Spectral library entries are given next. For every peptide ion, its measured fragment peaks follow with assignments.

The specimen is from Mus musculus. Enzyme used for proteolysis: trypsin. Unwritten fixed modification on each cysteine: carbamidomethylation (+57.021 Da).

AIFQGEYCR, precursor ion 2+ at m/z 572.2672
m/z: 120.081 | I: 999 [F immonium]
m/z: 684.275 | I: 877 [y5]
m/z: 157.133 | I: 600 [a2]
m/z: 959.402 | I: 577 [y7]
m/z: 129.102 | I: 435
m/z: 110.072 | I: 360
m/z: 136.076 | I: 358 [Y immonium]
m/z: 175.119 | I: 356 [y1]
m/z: 812.334 | I: 351 [y6]
m/z: 818.452 | I: 340
m/z: 185.128 | I: 333 [b2]
m/z: 634.369 | I: 313
m/z: 797.385 | I: 288
m/z: 458.256 | I: 269
m/z: 101.071 | I: 264 [Q immonium]
m/z: 104.053 | I: 247
m/z: 795.306 | I: 244 [y6-NH3]
m/z: 147.113 | I: 215
m/z: 498.212 | I: 214 [y3]
m/z: 165.102 | I: 208
m/z: 276.134 | I: 191 [FQ internal]
m/z: 155.081 | I: 179
m/z: 392.196 | I: 162
m/z: 127.087 | I: 157
m/z: 1012.475 | I: 150
m/z: 521.237 | I: 144
m/z: 216.099 | I: 131
m/z: 130.086 | I: 129
m/z: 191.085 | I: 119
m/z: 143.118 | I: 118
m/z: 490.223 | I: 118
m/z: 146.063 | I: 115
m/z: 317.686 | I: 106
m/z: 454.221 | I: 100
m/z: 589.295 | I: 99
m/z: 102.055 | I: 96 [E immonium]
m/z: 915.496 | I: 92
m/z: 329.128 | I: 90
m/z: 158.092 | I: 89 [y1-NH3]
m/z: 171.112 | I: 84
ID confidence: 99%